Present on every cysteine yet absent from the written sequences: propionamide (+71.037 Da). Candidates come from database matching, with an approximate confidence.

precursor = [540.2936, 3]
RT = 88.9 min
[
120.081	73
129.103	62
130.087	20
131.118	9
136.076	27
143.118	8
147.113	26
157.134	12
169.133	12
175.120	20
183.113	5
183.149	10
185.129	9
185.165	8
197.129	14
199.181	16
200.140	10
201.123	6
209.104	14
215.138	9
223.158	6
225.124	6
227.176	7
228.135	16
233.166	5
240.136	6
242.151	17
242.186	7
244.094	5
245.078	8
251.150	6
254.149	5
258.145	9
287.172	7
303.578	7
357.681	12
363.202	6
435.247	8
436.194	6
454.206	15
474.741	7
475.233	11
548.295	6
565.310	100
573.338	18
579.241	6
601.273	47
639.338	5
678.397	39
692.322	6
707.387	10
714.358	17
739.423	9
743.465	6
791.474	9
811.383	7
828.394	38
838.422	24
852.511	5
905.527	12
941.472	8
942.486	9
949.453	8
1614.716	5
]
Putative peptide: HASSAFLNLIGFVSR
Chance of being right: 0.99
Modifications: none | Elemental formula: C74H115N21O20 | Calculated monoisotopic mass: 1617.8627 Da | Explained intensity: 49% | Backbone bonds with an ion: 8 of 14 | Protein match: Biliverdin reductase A (BLVRA, A0AAA9T1Q1) | Precursor neutral mass: 1617.859 Da | Termini: one end was not made by the enzyme | Order not shown by the fragments: H1-A2, S3-A5, G11-S14
Fragment matches: 120.081 imm. F, 175.120 y1, 199.181 int. LI-28, 200.140 int. LN-28, 209.104 b2, 227.176 int. LI, 228.135 int. LN, 357.681 b7^2+, 436.194 b5-18, 454.206 b5, 565.310 y5, 601.273 b6, 678.397 y6, 714.358 b7, 791.474 y7, 811.383 b8-17, 828.394 b8, 905.527 y8, 941.472 b9

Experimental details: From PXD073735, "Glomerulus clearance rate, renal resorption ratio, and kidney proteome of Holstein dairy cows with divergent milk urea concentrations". The origin of the sample is Bos taurus. The sample: strain: German Holstein; material: kidney cortex and medulla; medium: total mixed ration, 15% crude protein. Enzymatic digestion was performed using trypsin. Acquired on Q Exactive HF.